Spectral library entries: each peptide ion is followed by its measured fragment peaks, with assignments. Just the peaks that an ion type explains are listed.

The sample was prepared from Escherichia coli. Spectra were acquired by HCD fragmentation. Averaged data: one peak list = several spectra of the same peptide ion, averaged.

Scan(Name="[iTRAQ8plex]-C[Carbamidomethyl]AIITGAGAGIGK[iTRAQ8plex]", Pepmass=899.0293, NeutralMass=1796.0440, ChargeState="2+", MZ=[305.2116, 437.2485, 451.3183, 465.2433, 508.2800, 508.3446, 536.2819, 621.3618, 649.3662, 678.4442, 762.4492, 806.5073, 845.4904, 863.4927, 877.5387, 920.5175, 934.5658, 991.5512, 1035.6136, 1048.5718, 1119.6112, 1148.7047, 1176.6320, 1332.8136], int=[452, 147, 398, 657, 98, 487, 925, 240, 999, 242, 553, 183, 102, 151, 69, 147, 204, 171, 337, 72, 93, 246, 169, 62], assignment=["cleaved tag", "a1", "y1", "b1", "a2", "y2", "b2", "a3", "b3", "y4", "b4", "y6", "b5-H2O", "b5", "y7", "b6", "y8", "b7", "y9", "b8", "b9", "y10", "b10", "y12"])
Confidence in the match: 99%

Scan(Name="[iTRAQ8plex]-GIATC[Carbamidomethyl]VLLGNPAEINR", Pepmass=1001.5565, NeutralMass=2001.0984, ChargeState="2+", MZ=[141.1035, 158.0936, 169.0985, 175.1204, 272.1372, 289.1642, 298.1421, 305.2117, 362.2338, 402.2494, 411.2272, 447.3241, 475.3191, 518.3619, 531.2927, 546.3568, 629.3943, 647.4066, 682.3590, 699.3851, 779.4473, 796.3985, 807.4378, 813.4282, 870.4501, 878.5116, 906.5068, 983.5354, 992.5646, 993.0576, 1019.5911, 1096.6205, 1132.6786, 1195.6924, 1303.7393, 1355.7242, 1456.7721, 1527.8087, 1640.8984], int=[96, 47, 69, 299, 104, 98, 141, 94, 999, 192, 50, 376, 572, 50, 46, 329, 48, 103, 93, 278, 51, 51, 162, 69, 303, 55, 199, 207, 47, 81, 197, 219, 93, 108, 95, 162, 233, 354, 93], assignment=["PA-CO internal", "y1-NH3", "PA internal", "y1", "y2-NH3", "y2", "PAE internal", "cleaved tag", "b1", "y3", "PAEI internal", "a2", "b2", "a3", "y4", "b3", "b4-H2O", "b4", "y6-NH3", "y6", "a5", "y7-NH3", "b5", "y7", "y8", "a6", "b6", "y9", "prec-H2O++", "prec-NH3++", "b7", "y10", "b8", "y11", "b10", "y12", "y13", "y14", "y15"])
Confidence in the match: 99%

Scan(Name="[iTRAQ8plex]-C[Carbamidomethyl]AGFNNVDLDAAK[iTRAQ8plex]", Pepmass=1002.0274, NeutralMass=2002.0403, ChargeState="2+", MZ=[305.2121, 437.2525, 451.3196, 465.2449, 522.3577, 536.2841, 593.3085, 593.3997, 708.4278, 712.3812, 740.3781, 821.5101, 854.4205, 936.5364, 968.4636, 993.5270, 1067.5333, 1149.6477, 1182.5569, 1295.6405, 1410.6567, 1552.7450], int=[463, 253, 999, 862, 409, 373, 274, 612, 234, 248, 338, 267, 251, 275, 459, 385, 205, 95, 500, 120, 374, 103], assignment=["cleaved tag", "a1", "y1", "b1", "y2", "b2", "b3", "y3", "y4", "a4", "b4", "y5", "b5", "y6", "b6", "prec-NH3++", "b7", "y8", "b8", "b9", "b10", "b12"])
Confidence in the match: 99%

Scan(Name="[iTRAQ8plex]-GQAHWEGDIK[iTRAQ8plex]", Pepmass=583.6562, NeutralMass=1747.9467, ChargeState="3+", MZ=[101.0721, 110.0723, 159.0928, 305.2112, 316.1321, 324.1484, 349.6985, 362.2331, 442.7381, 451.3184, 462.2982, 490.2932, 507.2596, 533.3353, 561.3310, 564.4032, 593.2848, 670.3962, 698.3905, 736.4537, 865.4990, 1051.5801], int=[24, 999, 429, 115, 25, 25, 211, 81, 66, 231, 61, 260, 48, 105, 374, 104, 88, 90, 156, 92, 74, 34], assignment=["imm. Q", "imm. H", "imm. W", "cleaved tag", "WE internal", "HW internal", "b4++", "b1", "b5++", "y1", "a2", "b2", "b6++", "a3", "b3", "y2", "b8++", "a4", "b4", "y4", "y5", "y6"])
Confidence in the match: 99%

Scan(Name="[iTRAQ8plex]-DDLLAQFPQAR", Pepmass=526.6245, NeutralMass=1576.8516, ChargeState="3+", MZ=[101.0718, 175.1198, 236.1387, 305.2090, 374.2172, 420.2374, 454.2411, 471.2704, 535.2661, 618.3371, 620.3534, 648.3510, 729.3694, 746.3966, 761.4355, 817.4362, 832.4660], int=[273, 386, 114, 198, 81, 203, 170, 619, 999, 264, 131, 777, 92, 224, 237, 257, 85], assignment=["imm. Q", "y1", "y4++", "cleaved tag", "y3", "b1", "y4-NH3", "y4", "b2", "y5", "a3", "b3", "y6-NH3", "y6", "b4", "y7", "b5"])
Confidence in the match: 99%